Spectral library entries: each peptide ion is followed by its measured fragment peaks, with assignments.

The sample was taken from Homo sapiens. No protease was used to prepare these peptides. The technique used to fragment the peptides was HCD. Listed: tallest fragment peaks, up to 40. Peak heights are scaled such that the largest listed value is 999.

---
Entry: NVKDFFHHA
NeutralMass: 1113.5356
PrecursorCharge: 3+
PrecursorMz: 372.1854
MZ: [110.071,120.081,127.087,129.102,141.102,156.077,169.097,181.097,186.123,207.570,209.105,210.160,226.118,227.114,235.107,244.129,247.130,258.097,275.125,285.134,290.150,291.153,329.657,353.182,364.173,422.196,432.202,451.219,457.243,500.250,511.240,519.237,547.227,619.332,647.321,658.312,675.325,685.312,773.339,784.385]
y: [999,635,83,349,55,58,71,45,135,83,60,49,56,619,67,58,54,73,136,70,52,79,37,212,234,52,51,84,37,64,60,43,75,48,62,85,52,50,112,57]
ion: ["H immonium","F immonium",null,null,null,null,null,null,"a2",null,"y2-H2O",null,null,"y2",null,"internal-KD","internal-HH-CO",null,"internal-HH","internal-FH",null,null,"y5^2+",null,"y3","internal-FHH","internal-FFH","y7^2+","b4",null,"y4",null,"internal-DFFH",null,null,"y5",null,null,"y6",null]
Certainty: near certain, 99%

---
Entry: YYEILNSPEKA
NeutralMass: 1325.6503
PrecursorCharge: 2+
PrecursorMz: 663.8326
MZ: [128.070,129.102,136.076,155.703,188.786,218.149,227.103,229.162,240.134,242.171,243.134,265.119,271.689,284.695,293.114,297.705,299.139,321.459,327.133,347.195,355.199,366.248,391.435,423.567,433.951,444.244,456.174,531.278,557.286,574.747,589.971,591.875,645.324,654.433,654.926,758.410,862.740,871.490,890.131,1000.540]
y: [67,177,999,34,38,113,64,144,35,54,42,52,35,66,85,151,526,35,198,39,147,68,35,40,39,229,79,117,36,37,37,72,76,41,68,101,37,85,41,99]
ion: [null,null,"Y immonium",null,null,"y2","internal-PE",null,null,null,"internal-EI","internal-YE-CO",null,null,"internal-YE",null,"a2",null,"b2","y3","internal-PEK",null,null,null,null,"y4","b3","y5",null,null,null,null,"y6",null,null,"y7",null,"y8",null,"y9"]
Certainty: near certain, 99%

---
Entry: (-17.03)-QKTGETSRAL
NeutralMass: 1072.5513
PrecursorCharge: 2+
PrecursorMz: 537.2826
MZ: [102.055,110.072,112.051,129.102,136.062,136.077,151.087,152.057,159.077,173.129,185.129,195.114,222.124,240.134,258.146,279.146,297.158,313.190,323.173,328.166,341.182,359.243,398.206,436.728,446.273,509.248,528.281,529.318,531.252,547.320,620.305,658.360,676.365,715.381,721.356,733.384,790.423,816.422,817.438,834.431]
y: [47,70,238,999,138,37,39,67,52,42,47,42,139,482,67,139,39,36,79,42,199,69,75,35,169,39,66,39,39,430,41,80,184,43,52,709,53,100,46,714]
ion: ["E immonium",null,null,null,null,null,null,null,"internal-TG",null,"y2-H2O",null,"b2-H2O","b2",null,null,null,"a3","b3-H2O",null,"b3","y3","b4",null,"y4",null,"prec-H2O^2+",null,null,"y5",null,"y6-H2O","y6","y7-H2O",null,"y7",null,"y8-H2O",null,"y8"]
Certainty: near certain, 99%

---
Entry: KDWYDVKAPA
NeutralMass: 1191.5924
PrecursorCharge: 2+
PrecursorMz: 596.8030
MZ: [101.107,129.102,136.075,141.102,155.117,159.092,169.097,187.108,226.119,227.103,228.171,244.129,258.145,274.119,279.098,299.207,302.114,322.157,343.197,350.149,386.240,396.223,402.211,413.182,414.235,430.207,448.151,465.177,559.286,565.274,577.297,580.204,593.271,708.302,763.382,779.371,807.368,860.404,878.408,988.497]
y: [41,510,35,40,29,62,72,999,64,57,48,89,108,65,42,28,132,42,30,32,29,28,35,27,40,69,40,104,37,29,39,65,41,132,45,63,75,39,59,35]
ion: ["a1",null,"Y immonium",null,null,"W immonium","y2-H2O","y2","b2-H2O","b2-NH3","internal-VK","b2","y3","internal-DW-CO","internal-YD","internal-VKA","internal-DW","internal-WY-CO","internal-DVK","internal-WY","y4",null,"a3","b3-NH3","internal-DVKA","b3",null,"internal-DWY",null,"a4",null,"internal-DWYD","b4","b5",null,"a6","b6",null,null,"b8-H2O"]
Certainty: near certain, 99%

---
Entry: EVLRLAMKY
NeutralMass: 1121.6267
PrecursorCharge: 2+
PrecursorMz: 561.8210
MZ: [102.055,104.053,120.081,129.102,136.076,165.054,182.082,183.113,187.107,201.123,211.848,229.119,240.651,310.177,365.707,382.678,396.493,421.223,476.745,477.242,480.294,498.302,518.761,519.259,519.768,654.434,677.192,682.426,700.248,705.046,713.445,767.461,781.430,785.468,812.514,813.462,830.500,894.532,902.185,960.589]
y: [148,161,119,999,265,101,108,89,86,295,58,115,82,153,58,84,78,114,60,87,106,67,100,241,198,211,57,335,59,84,112,106,105,437,97,223,134,87,59,62]
ion: ["a1","M immonium",null,null,"Y immonium",null,"y1",null,null,"a2",null,"b2","b4-H2O^2+","y2",null,null,null,null,null,null,"b4-H2O","b4",null,null,null,"a6",null,"b6",null,null,null,null,"y6","a7",null,"b7",null,"y7",null,null]
Certainty: near certain, 99%

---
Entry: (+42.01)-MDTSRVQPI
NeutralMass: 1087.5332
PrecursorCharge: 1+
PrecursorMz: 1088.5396
MZ: [120.945,132.102,137.503,174.059,189.087,202.118,217.083,227.113,229.156,289.085,292.138,324.891,326.184,328.162,339.204,362.140,372.125,390.134,425.179,443.189,459.154,477.168,598.236,605.280,616.248,633.269,654.058,672.318,704.338,715.314,732.342,756.448,800.460,801.475,832.396,833.414,860.404,975.458,1044.534,1056.029]
y: [102,94,73,215,298,128,138,237,403,411,78,73,72,381,288,129,192,394,248,613,345,251,176,147,100,521,65,66,222,170,134,100,999,185,295,121,181,612,150,65]
ion: [null,"y1",null,"b1","internal-TS",null,"internal-DT",null,"y2","b2",null,null,null,null,"y3-H2O","a3",null,"b3",null,null,"b4-H2O","b4",null,null,"b5-NH3","b5",null,null,"a6","b6-NH3","b6",null,"y7",null,"a7",null,"b7",null,null,null]
Certainty: near certain, 99%